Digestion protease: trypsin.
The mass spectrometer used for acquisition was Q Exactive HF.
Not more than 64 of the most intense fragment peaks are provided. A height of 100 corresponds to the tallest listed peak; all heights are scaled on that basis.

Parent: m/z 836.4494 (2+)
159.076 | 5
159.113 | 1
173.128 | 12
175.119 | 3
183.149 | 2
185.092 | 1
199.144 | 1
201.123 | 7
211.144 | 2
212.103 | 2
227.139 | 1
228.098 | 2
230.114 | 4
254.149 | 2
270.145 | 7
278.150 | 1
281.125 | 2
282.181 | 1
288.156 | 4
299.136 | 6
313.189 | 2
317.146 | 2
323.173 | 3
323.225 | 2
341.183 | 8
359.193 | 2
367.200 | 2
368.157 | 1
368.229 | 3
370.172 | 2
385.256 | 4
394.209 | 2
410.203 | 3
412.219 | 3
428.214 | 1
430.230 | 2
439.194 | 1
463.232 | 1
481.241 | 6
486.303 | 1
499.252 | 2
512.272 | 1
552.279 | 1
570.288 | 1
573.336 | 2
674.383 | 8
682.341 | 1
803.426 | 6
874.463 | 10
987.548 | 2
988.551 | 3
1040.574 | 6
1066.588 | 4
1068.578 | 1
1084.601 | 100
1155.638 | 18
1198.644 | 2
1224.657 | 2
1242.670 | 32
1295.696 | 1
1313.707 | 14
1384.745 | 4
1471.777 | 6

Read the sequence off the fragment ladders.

Taking the precursor at m/z 836.4494 with its charge of 2+, we get a neutral mass of 1670.884 Da.

y series (read from the C-terminus; start 19.018, water plus a proton):
y1 175.119: +156.101 = R
y3 385.256: +210.137 = a gap, perhaps L/I + P
y4 486.303: +101.047 = T
y5 573.336: +87.033 = S
y6 674.383: +101.047 = T
y7 803.426: +129.043 = E
y8 874.463: +71.037 = A
y9 987.548: +113.085 = L/I
y10 1084.601: +97.053 = P
y11 1155.638: +71.037 = A
y12 1242.670: +87.032 = S
y13 1313.707: +71.037 = A
y14 1384.745: +71.038 = A
y15 1471.777: +87.032 = S
MH+ exceeds the last y ion by 200.11, corresponding to a gap, perhaps L/I + S, or T + V

b series read N-terminus first; origin at a proton (1.007):
b2 201.123: +200.116 = a gap, perhaps L/I + S, or T + V
b3 288.156: +87.033 = S
b4 359.193: +71.037 = A
b5 430.230: +71.037 = A

Putting the steps together: <200.116>SAASAPLAETST<210.137>R. This is not a full sequence. Read L as L or I.

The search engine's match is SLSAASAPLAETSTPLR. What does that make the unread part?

200.116 = SL (calculated 200.116)
210.137 = PL (calculated 210.137)
Peptide mass: 1670.884 Da (calculated).

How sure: secure
Ions assigned: 159.076 -> int SA; 173.128 -> a2+; 175.119 -> y1+; 183.149 -> int PL-CO; 201.123 -> b2+; 211.144 -> int PL; 212.103 -> int SAA-H2O; 230.114 -> int SAA; 270.145 -> b3-H2O+; 282.181 -> int APL; 288.156 -> b3+; 317.146 -> int SAAS; 341.183 -> b4-H2O+; 359.193 -> b4+; 368.229 -> y3-NH3+; 385.256 -> y3+; 412.219 -> b5-H2O+; 430.230 -> b5+; 486.303 -> y4+; 499.252 -> b6-H2O+; 512.272 -> int PLAET; 570.288 -> b7-H2O+; 573.336 -> y5+; 674.383 -> y6+; 803.426 -> y7+; 874.463 -> y8+; 987.548 -> y9+; 988.551 -> y9+ 13C; 1066.588 -> y10-H2O+; 1084.601 -> y10+; 1155.638 -> y11+; 1224.657 -> y12-H2O+; 1242.670 -> y12+; 1295.696 -> y13-H2O+; 1313.707 -> y13+; 1384.745 -> y14+; 1471.777 -> y15+